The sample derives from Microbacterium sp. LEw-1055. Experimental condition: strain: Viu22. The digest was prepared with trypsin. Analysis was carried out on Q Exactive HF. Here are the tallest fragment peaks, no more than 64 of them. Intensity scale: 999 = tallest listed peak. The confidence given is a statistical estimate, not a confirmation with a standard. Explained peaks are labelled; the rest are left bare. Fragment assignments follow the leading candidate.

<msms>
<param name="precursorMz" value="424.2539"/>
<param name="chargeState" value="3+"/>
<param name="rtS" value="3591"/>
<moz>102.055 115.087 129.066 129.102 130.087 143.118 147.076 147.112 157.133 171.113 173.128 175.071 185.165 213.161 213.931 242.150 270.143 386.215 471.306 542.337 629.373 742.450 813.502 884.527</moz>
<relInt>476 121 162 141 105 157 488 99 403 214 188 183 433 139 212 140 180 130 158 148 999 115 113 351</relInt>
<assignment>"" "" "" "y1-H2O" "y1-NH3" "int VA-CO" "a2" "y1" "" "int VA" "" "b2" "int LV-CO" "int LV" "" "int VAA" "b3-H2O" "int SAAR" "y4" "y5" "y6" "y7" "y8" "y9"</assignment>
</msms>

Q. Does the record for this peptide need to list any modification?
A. Modifications to report: none.

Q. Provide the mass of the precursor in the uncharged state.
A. The calculation (m/z − 1.00728) × 3 returns 1269.740 Da.

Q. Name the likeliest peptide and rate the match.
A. {"SSLVAAISAARPK": 0.99}

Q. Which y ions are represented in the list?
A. y1, y4, y5, y6, y7, y8 and y9.

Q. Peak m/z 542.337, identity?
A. That's y5 at m/z 542.337, in other words the last 5 residues (AARPK), charge 1+.